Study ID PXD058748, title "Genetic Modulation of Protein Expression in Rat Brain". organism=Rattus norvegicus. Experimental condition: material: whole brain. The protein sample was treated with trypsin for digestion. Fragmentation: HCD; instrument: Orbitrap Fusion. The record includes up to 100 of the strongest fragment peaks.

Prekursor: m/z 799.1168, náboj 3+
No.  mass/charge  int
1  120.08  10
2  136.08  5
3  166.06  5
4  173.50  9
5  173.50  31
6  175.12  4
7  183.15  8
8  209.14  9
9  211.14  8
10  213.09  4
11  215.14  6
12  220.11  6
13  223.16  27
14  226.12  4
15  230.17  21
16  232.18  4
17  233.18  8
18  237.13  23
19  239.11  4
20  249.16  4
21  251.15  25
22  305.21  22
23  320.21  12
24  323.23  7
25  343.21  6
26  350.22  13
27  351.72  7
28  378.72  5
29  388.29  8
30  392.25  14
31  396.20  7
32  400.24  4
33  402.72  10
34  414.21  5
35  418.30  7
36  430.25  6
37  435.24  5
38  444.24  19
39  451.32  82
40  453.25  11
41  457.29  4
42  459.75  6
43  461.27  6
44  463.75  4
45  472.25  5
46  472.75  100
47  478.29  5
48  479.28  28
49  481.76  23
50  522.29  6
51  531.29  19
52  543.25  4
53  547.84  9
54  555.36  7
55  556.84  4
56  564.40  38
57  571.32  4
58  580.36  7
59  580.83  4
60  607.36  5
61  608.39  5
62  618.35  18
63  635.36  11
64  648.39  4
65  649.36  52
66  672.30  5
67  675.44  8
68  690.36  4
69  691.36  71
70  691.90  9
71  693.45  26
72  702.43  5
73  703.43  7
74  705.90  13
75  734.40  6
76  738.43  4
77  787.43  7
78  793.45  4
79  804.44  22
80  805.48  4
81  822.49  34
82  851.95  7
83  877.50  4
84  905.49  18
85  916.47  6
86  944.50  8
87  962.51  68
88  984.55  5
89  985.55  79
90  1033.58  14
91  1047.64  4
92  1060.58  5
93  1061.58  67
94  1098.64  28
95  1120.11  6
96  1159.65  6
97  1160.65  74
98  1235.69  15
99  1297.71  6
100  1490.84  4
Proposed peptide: [TMTpro]-SSPDLTGVVHIYEELK[TMTpro], 0.99
Mods: a TMTpro tag on the N-terminus and a TMTpro tag on K16
Chemical formula: C96[13C]14H177N21[15N]4O33
Calculated monoisotopic mass: 2394.3292 Da
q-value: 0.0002
Protein: Target of myb1 like 2 membrane trafficking protein (Tom1l2, A0A8I5ZP70)
Protein positions: 130-145
Order not fixed by the main ion series: P3-D4
Assigned peaks: 451.32 [y1]; 985.55 [y5]; 1160.65 [b9]; 691.36 [b4]; 962.51 [b7]; 1061.58 [b8]; 649.36 [b10++]; 564.40 [y2]; 822.49 [y4]; 479.28 [b2]; 1098.64 [y6]; 223.16 [int HI-CO]; 693.45 [y3]; 251.15 [int HI]; 237.13 [int VH]; 804.44 [b5]; 305.21 [whole tag]; 618.35 [y7++]; 905.49 [b6]; 1235.69 [y7]; 1033.58 [a8]; 392.25 [b1]; 705.90 [b11++]; 350.22 [int VHI]; 209.14 [int VH-CO]; 675.44 [y3-H2O]; 944.50 [b7-H2O]; 851.95 [b13++]; 787.43 [b12++]; 461.27 [b2-H2O]; 215.14 [int LT]; 916.47 [b14++]; 1297.71 [b10]; 414.21 [int HIY]; 136.08 [imm. Y]; 213.09 [int PD]; 1490.84 [y10]; 543.25 [int HIYE]; 793.45 [precursor-NH3+++]; 877.50 [a6]